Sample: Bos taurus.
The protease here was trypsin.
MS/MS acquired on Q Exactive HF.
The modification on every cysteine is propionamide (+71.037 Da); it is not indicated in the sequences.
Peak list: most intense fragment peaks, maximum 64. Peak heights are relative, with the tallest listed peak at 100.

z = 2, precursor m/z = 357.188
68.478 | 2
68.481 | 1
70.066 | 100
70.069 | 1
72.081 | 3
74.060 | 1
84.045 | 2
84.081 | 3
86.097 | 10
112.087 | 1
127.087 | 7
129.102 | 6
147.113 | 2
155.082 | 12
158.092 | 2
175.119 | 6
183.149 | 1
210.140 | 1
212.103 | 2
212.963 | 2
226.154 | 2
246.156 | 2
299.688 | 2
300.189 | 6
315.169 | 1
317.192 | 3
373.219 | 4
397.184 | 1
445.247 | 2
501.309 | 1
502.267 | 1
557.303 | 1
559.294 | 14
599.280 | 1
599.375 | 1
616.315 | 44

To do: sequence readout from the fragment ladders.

The 2+ precursor ion, m/z 357.188, has neutral mass 712.361 Da.

y series, read from the C-terminus, starting from water plus a proton (19.018):
y1 175.119: +156.101 = R
y2 246.156: +71.037 = A
y3 317.192: +71.036 = A
y4 445.247: +128.055 = Q
y5 502.267: +57.020 = G
y6 559.294: +57.027 = G
y7 616.315: +57.021 = G
Remaining mass between the last y ion and MH+: 97.05 = P

From the N-terminus, the b series, with one proton (1.007) as its origin:
b2 155.082: +154.075 = a gap consistent with G + P
b3 212.103: +57.021 = G
b5 397.184: +185.081 = a gap consistent with A + N, or G + Q
How far from the last b ion to MH+ minus water? 298.17 = a gap (residues unknown)

It matches PGGGQAAR, which is 712.362 Da by calculation.

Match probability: 99%
Fragment assignments: [(70.066, "immonium P"), (84.045, "immonium Q-NH3"), (112.087, "immonium R-NH3"), (127.087, "a(2)"), (155.082, "b(2)"), (158.092, "y(1)-NH3"), (175.119, "y(1)"), (212.103, "b(3)"), (246.156, "y(2)"), (317.192, "y(3)"), (397.184, "b(5)"), (445.247, "y(4)"), (502.267, "y(5)"), (559.294, "y(6)"), (616.315, "y(7)")]